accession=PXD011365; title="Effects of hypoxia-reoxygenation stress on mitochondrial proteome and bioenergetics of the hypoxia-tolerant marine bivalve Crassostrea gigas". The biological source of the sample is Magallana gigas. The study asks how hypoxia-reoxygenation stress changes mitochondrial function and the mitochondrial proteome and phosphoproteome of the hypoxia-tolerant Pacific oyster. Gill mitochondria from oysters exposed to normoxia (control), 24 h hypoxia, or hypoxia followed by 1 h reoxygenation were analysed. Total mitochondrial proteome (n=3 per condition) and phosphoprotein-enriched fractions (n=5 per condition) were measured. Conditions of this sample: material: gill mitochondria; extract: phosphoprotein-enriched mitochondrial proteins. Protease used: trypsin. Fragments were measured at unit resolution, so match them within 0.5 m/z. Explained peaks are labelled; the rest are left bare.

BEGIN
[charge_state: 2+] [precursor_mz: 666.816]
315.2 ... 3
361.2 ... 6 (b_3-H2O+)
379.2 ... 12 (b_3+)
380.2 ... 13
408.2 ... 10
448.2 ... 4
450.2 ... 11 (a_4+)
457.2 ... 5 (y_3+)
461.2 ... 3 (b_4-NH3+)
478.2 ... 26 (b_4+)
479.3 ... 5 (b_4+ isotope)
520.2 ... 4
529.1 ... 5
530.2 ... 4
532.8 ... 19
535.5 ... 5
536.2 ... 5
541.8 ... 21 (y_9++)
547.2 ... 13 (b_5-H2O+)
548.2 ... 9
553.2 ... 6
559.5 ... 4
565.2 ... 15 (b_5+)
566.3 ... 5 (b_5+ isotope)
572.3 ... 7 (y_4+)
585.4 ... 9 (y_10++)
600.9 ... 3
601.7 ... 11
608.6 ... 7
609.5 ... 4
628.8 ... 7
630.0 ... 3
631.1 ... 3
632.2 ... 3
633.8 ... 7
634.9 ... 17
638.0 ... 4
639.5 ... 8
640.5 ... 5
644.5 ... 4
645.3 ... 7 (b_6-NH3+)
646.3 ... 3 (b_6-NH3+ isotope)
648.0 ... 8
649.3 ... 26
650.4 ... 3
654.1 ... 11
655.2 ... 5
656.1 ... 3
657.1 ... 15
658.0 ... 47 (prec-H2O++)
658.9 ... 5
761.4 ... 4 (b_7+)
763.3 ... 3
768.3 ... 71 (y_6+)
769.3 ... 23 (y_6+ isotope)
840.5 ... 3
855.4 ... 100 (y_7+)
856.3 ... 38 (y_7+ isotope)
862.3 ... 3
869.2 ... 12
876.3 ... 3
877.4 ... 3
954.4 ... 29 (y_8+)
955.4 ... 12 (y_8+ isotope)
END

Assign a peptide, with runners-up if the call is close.
YSQVSPVDM[Oxidation]YK (fairly confident, 90%)

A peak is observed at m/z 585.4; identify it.
mz=585.4; ion=y_10++; description=the last 10 residues (SQVSPVDMYK), charge 2+

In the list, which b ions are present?
b3, b4, b5 and b7.

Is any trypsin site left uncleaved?
No.